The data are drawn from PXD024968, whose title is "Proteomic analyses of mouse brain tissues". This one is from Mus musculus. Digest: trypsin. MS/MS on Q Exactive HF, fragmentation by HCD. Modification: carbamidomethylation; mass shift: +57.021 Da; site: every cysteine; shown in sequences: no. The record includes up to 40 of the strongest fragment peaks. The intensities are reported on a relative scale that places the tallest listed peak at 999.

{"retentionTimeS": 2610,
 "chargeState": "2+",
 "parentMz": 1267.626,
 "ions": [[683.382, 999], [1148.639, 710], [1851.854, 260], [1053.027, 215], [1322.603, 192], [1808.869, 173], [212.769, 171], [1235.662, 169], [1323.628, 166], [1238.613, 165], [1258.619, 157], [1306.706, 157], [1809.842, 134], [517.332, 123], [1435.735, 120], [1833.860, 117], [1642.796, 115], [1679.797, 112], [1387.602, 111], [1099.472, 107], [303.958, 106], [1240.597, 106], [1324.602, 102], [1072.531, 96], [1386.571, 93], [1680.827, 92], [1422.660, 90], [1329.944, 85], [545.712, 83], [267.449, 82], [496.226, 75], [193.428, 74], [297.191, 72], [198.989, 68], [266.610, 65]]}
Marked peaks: 683.382 y7, 1148.639 y12, 1235.662 y13, 1306.706 y14, 1435.735 y15, 1679.797 y17, 1808.869 y18, 1053.027 y21^2, 1099.472 b11, 1851.854 b19, 1833.860 b19-H2O, 1258.619 prec-H2O^2, 297.191 int PAK
Peptide: EAGTAPAKEEDEASPPSALPPGLGSR
Confidence: 0.90
Calculated monoisotopic mass: 2533.2296 Da